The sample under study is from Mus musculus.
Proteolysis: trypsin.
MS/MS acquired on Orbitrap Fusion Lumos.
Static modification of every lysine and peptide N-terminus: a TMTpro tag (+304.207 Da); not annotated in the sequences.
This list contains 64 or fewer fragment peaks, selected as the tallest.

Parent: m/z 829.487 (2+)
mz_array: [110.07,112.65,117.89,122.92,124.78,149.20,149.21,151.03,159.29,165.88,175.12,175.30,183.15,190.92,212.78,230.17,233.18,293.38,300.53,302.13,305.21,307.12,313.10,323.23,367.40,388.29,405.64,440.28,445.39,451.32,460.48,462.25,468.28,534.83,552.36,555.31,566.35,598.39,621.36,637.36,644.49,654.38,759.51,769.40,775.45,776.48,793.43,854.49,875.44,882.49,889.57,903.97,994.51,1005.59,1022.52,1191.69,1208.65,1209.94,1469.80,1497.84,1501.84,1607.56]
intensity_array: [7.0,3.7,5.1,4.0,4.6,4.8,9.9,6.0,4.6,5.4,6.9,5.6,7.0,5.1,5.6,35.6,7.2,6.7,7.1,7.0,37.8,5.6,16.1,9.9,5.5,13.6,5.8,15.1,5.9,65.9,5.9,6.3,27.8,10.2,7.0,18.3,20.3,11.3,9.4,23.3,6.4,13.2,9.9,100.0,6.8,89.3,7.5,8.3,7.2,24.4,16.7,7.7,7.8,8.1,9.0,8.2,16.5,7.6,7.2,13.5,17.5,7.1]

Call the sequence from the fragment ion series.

Precursor m/z = 829.487, charge = 2+, neutral mass = 1656.959 Da.

y series, read from the C-terminus, beginning at water plus a proton (19.018):
y1 451.32: +432.30 = K(+304.21)
y2 566.35: +115.03 = D
y4 776.48: +210.13 = a gap that may be L/I + P (this step gives no order)
y5 889.57: +113.09 = L/I
Taking the last y ion from MH+ leaves 768.40 = an open gap

The b series goes from the N-terminus, and its starting value is a proton (1.007):
b1 468.28: +467.27 = Y with the terminal +304.21
b2 555.31: +87.03 = S
b3 654.38: +99.07 = V
b4 769.40: +115.02 = D
b5 882.49: +113.09 = L/I

That gives YSVDL<gap 210.13>DK; these steps do not settle the rest. L = Leu or Ile.

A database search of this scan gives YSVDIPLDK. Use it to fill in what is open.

PL weighs 210.137, for the gap of 210.13.
Peptide mass: 1656.958 Da (calculated).

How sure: near certain, 99%
Matched peaks:
302.13: int SVD
305.21: tag ion
440.28: a1
451.32: y1
468.28: b1
555.31: b2
566.35: y2
654.38: b3
769.40: b4
776.48: y4
854.49: a5
882.49: b5
889.57: y5